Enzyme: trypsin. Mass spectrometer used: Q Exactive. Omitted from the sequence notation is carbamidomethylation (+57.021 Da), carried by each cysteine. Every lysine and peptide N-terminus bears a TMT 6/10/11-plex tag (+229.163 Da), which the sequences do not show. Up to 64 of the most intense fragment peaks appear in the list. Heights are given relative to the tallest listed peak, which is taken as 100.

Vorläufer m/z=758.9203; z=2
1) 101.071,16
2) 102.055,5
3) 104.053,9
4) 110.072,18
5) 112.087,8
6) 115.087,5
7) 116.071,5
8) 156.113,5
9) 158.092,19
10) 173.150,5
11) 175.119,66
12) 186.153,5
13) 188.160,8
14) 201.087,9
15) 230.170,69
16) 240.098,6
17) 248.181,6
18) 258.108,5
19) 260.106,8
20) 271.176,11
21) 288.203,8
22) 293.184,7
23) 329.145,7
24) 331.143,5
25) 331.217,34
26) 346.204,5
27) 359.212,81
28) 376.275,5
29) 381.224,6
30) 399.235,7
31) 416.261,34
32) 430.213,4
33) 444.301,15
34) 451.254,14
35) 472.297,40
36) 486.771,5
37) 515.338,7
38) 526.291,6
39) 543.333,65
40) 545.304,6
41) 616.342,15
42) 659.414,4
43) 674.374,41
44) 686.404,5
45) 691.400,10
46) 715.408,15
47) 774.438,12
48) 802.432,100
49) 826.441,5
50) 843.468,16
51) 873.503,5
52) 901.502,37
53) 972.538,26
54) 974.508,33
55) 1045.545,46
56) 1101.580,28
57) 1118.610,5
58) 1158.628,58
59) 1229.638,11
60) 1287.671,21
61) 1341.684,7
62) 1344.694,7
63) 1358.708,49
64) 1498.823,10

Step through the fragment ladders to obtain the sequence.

At charge 2+, a precursor m/z of 758.9203 gives a neutral mass of 1515.826 Da.

The y-ion series, read from the C-terminus, with a start of 19.018 (water plus a proton):
y1 175.119: +156.101 = R
y2 288.203: +113.084 = L/I
y3 416.261: +128.058 = Q
y4 545.304: +129.043 = E
y5 616.342: +71.038 = A
y6 715.408: +99.066 = V
y7 843.468: +128.060 = Q
y8 974.508: +131.040 = M
y9 1045.545: +71.037 = A
y10 1158.628: +113.083 = L/I
Subtracting the last y ion from MH+: 358.21 = E with the terminal +229.16

The b-ion series, read from the N-terminus, with a start of 1.007 (one proton):
b1 359.212: +358.205 = E with the terminal +229.16
b2 472.297: +113.085 = L/I
b3 543.333: +71.036 = A
b4 674.374: +131.041 = M
b5 802.432: +128.058 = Q
b6 901.502: +99.070 = V
b7 972.538: +71.036 = A
b8 1101.580: +129.042 = E
b9 1229.638: +128.058 = Q
(MH+ - H2O) less the final b ion: 269.18 = a gap (could be L/I + R, in either order)

The matching peptide is ELAMQVAEQLR; 1515.828 Da is its calculated mass. Caveat: nothing in these steps tells L from I.

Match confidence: 0.99
Peak identities:
immonium Q: 101.071
immonium E: 102.055
immonium M: 104.053
immonium R-17: 112.087
y1-17: 158.092
y1: 175.119
int(AE): 201.087
intact tag: 230.170
int(EQ-18): 240.098
int(EQ): 258.108
int(MQ): 260.106
y2-17: 271.176
y2: 288.203
int(AEQ): 329.145
int(AMQ): 331.143
a1: 331.217
b1: 359.212
y3-17: 399.235
y3: 416.261
int(AMQV): 430.213
a2: 444.301
b2: 472.297
a3: 515.338
b3: 543.333
y4: 545.304
y5: 616.342
b4: 674.374
y6: 715.408
a5: 774.438
b5: 802.432
y7-17: 826.441
y7: 843.468
a6: 873.503
b6: 901.502
b7: 972.538
y8: 974.508
y9: 1045.545
b8: 1101.580
y10: 1158.628
b9: 1229.638